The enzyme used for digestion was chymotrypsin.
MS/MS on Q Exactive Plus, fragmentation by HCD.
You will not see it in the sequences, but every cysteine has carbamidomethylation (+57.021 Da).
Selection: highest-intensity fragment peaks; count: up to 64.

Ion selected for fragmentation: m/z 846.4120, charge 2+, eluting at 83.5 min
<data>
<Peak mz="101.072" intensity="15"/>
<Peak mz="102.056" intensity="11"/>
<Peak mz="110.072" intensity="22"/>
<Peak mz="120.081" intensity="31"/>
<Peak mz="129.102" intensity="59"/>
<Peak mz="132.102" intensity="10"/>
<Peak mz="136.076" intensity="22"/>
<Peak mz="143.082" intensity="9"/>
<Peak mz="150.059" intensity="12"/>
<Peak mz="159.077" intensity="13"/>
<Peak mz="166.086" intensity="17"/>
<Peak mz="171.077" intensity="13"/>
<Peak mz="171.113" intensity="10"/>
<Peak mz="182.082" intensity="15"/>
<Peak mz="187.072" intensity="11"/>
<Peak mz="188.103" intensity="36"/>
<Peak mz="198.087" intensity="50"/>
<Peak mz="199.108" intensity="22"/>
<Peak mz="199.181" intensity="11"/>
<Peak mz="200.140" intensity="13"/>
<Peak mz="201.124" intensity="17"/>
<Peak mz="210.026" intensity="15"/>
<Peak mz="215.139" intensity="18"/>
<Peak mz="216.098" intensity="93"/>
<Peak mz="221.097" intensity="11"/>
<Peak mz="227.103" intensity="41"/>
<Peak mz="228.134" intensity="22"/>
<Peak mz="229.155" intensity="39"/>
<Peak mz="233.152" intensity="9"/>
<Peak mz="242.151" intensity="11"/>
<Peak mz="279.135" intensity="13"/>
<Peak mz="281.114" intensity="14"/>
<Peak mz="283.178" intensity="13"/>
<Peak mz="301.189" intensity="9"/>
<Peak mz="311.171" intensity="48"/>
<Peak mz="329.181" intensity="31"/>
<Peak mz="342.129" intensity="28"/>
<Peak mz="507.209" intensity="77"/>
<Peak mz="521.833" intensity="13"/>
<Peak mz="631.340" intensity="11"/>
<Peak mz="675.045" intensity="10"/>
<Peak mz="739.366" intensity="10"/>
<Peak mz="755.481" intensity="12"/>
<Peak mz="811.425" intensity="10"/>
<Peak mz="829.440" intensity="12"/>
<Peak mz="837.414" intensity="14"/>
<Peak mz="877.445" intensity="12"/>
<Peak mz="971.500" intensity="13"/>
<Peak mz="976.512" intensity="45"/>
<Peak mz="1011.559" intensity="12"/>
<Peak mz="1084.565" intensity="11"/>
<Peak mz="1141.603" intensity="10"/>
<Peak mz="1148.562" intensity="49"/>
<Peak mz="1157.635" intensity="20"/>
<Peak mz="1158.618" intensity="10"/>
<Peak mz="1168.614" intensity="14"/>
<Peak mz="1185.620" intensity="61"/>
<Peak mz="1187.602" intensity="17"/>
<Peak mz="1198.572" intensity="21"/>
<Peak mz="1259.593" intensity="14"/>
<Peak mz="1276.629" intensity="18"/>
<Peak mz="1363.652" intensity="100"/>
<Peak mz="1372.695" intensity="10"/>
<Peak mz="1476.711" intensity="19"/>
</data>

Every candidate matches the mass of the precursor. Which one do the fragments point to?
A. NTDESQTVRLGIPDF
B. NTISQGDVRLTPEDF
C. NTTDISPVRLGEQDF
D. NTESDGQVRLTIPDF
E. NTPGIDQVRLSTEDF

B
Totals of matched b and y ions: 4 for A, 13 for B, 4 for C, 4 for D and 4 for E.

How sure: 99%
What each peak is:
- 166.086: y1
- 281.114: y2
- 507.209: y4
- 877.445: y7
- 976.512: y8
- 1148.562: y10
- 1276.629: y11
- 1363.652: y12
- 216.098: b2
- 329.181: b3
- 971.500: b9
- 1084.565: b10
- 1185.620: b11
- 1259.593: y11-NH3
- 198.087: b2-H2O
- 311.171: b3-H2O
- 188.103: a2
- 301.189: a3
- 1157.635: a11
- 837.414: prec-H2O²⁺
- 171.113: internal-TP-CO
- 199.108: internal-TP
- 201.124: internal-IS
- 215.139: internal-TI
- 227.103: internal-PE
- 342.129: internal-PED
- 101.072: immonium Q
- 102.056: immonium E
- 120.081: immonium F